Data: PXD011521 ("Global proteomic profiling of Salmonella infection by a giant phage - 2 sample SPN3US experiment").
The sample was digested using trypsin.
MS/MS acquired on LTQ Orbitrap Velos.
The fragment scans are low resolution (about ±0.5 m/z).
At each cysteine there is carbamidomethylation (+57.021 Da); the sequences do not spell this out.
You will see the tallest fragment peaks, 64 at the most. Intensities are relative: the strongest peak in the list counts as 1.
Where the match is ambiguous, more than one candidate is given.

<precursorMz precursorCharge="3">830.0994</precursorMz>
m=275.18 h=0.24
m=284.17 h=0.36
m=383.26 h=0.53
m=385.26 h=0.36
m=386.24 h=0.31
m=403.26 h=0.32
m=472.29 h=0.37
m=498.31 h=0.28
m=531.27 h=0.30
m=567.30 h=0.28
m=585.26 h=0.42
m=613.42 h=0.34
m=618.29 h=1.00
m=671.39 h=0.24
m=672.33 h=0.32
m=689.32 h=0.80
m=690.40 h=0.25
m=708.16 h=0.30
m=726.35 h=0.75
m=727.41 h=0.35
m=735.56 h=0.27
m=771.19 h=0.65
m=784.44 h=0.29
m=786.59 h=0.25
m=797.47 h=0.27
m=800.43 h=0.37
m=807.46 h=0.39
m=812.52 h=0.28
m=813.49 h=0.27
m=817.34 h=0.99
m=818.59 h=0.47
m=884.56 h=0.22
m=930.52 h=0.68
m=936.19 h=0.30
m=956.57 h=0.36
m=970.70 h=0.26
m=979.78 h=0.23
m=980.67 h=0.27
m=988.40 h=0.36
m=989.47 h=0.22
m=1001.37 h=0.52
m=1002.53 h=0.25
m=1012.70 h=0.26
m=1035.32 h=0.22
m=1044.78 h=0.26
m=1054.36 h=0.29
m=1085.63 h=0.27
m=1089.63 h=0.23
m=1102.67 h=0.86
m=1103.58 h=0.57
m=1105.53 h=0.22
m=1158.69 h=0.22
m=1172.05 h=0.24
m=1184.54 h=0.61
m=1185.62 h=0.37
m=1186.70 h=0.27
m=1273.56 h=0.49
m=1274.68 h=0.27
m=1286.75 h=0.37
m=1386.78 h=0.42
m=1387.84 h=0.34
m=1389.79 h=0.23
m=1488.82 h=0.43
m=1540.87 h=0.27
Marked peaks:
ion	m/z
y2	275.18
b3	284.17
b4	383.26
y3-H2O	385.26
y3	403.26
b5	498.31
y4	531.27
b6	613.42
y5	618.29
y6-H2O	671.39
y6	689.32
y6 M+1	690.40
b7	726.35
b7 M+1	727.41
b14-H2O²⁺	735.56
a8	797.47
b8-H2O	807.46
y7	817.34
y8	930.52
b18²⁺	936.19
b19-H2O²⁺	970.70
b19²⁺	979.78
b9	988.40
b9 M+1	989.47
y9	1001.37
y9 M+1	1002.53
b10	1089.63
y10	1102.67
y10 M+1	1103.58
b22²⁺	1172.05
b12	1273.56
b12 M+1	1274.68
y12	1286.75
b13	1386.78
b13 M+1	1387.84
b15-H2O	1540.87
What it could be:
1) (+42.01)-GALVDDIVYTIALTAIQASQQQQ (85%)
Mods: acetylation on the N-terminus
Formula: C109H178N28O38
Theoretical neutral mass: 2487.2857 Da
Share of listed intensity explained: 62%
Bonds covered: 19 of 22
Observed mass: 2487.276 Da